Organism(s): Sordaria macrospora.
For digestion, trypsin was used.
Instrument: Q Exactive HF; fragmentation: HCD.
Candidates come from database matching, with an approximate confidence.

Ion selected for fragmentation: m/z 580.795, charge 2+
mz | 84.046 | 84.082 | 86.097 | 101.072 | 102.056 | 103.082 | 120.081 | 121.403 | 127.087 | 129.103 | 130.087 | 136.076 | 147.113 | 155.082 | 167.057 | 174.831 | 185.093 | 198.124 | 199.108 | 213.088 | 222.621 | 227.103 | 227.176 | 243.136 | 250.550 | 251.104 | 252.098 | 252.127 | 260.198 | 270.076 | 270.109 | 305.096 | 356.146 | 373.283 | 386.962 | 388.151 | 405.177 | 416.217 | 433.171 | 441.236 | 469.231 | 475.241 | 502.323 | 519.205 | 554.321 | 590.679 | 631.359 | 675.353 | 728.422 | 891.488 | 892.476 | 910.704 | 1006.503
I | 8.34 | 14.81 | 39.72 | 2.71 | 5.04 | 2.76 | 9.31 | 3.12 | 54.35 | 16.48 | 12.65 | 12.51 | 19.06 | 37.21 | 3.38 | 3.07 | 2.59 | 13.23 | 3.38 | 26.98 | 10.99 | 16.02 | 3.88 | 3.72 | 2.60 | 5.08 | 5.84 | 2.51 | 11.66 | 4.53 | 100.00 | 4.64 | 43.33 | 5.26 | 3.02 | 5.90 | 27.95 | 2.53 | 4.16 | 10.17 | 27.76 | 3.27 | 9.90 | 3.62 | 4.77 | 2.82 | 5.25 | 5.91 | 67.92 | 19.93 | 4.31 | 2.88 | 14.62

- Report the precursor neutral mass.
  From (m/z − 1.00728) × 2 we get 1159.575 Da.

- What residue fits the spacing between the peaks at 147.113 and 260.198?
  Taking the difference yields 113.085, in agreement with leucine or isoleucine (L/I), residue mass 113.084.

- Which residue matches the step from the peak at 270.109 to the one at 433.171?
  Peak-to-peak difference 163.062; matches tyrosine (Y), residue mass 163.063.

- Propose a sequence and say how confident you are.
  GPDYPEEILK
Match confidence: 0.99

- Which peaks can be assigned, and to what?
  147.113 y1; 260.198 y2; 373.283 y3; 502.323 y4; 631.359 y5; 728.422 y6; 891.488 y7; 1006.503 y8; 155.082 b2; 270.109 b3; 433.171 b4; 129.103 y1-H2O; 130.087 y1-NH3; 252.098 b3-H2O; 127.087 a2; 405.177 a4; 185.093 PD-CO internal; 199.108 PE-CO internal; 213.088 PD internal; 227.103 PE internal; 227.176 IL internal; 243.136 EI internal; 356.146 PEE internal; 469.231 PEEI internal; 84.046 immonium E-H2O; 84.082 immonium K-NH3; 86.097 immonium L/I; 102.056 immonium E; 136.076 immonium Y

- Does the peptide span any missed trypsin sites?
  There are none.

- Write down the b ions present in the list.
  b2, b3 and b4.